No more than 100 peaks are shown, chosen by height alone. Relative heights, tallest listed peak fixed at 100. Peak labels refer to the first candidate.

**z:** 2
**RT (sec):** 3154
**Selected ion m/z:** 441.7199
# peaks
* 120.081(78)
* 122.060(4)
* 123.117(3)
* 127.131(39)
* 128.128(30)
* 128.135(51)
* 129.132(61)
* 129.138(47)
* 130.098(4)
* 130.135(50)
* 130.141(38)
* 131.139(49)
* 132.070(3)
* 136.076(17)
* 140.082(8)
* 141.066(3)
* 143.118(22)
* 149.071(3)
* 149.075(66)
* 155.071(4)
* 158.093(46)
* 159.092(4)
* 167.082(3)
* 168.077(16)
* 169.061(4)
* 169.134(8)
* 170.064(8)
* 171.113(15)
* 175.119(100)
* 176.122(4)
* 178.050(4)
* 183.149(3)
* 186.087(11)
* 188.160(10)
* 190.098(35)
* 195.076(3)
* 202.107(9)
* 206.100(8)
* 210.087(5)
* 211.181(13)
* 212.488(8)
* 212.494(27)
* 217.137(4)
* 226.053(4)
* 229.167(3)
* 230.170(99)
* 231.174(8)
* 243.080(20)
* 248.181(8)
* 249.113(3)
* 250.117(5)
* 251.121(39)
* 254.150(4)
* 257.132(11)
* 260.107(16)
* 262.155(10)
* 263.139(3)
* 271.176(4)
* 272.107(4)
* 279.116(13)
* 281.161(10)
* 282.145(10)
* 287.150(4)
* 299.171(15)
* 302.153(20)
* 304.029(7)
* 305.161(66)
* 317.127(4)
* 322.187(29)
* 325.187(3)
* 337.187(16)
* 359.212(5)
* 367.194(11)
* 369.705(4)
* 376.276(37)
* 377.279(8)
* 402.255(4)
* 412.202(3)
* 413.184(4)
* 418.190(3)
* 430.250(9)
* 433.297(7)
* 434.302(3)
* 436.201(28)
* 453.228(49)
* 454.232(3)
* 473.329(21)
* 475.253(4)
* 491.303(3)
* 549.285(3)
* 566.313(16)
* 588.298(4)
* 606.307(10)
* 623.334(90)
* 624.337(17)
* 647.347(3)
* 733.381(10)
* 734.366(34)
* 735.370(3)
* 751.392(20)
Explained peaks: y1 (175.12), y2 (322.19), y3 (453.23), y4 (566.31), y5 (623.33), y6 (751.39), b2 (260.11), b3 (317.13), y1-NH3 (158.09), y2-NH3 (305.16), y3-NH3 (436.20), y4-NH3 (549.29), y5-NH3 (606.31), y6-NH3 (734.37), b2-NH3 (243.08), b4-H2O (412.20), b4-NH3 (413.18), internal GL-CO (143.12), internal GL (171.11), internal QG (186.09), internal MF-CO (251.12), internal MF (279.12), internal QGL (299.17), internal GLM (302.15), immonium F (120.08), reporter (127.13), reporter (128.13), reporter (128.14), reporter (129.13), reporter (129.14), reporter (130.14), reporter (130.14), reporter (131.14), y1+i (176.12), y3+i (454.23), y5+i (624.34), y6-NH3+i (735.37)
Top hit: MQGLMFR
Confidence: 99%
Lower-ranked matches: none close
Modified residues: none | Formula: C38H63N11O9S2 | Calculated monoisotopic mass: 881.4252 Da | Matched intensity: 64% | Protein: Protein FAM136A (Fam136a, Q9CR98) | Taxon: Mus musculus | Neutral mass: 881.425 Da

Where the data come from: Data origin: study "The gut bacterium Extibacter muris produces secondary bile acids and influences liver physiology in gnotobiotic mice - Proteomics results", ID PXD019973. Taxonomy: Mus musculus. Conditions of this sample: material: liver. The digesting enzyme was trypsin. Spectra were acquired on Q Exactive HF.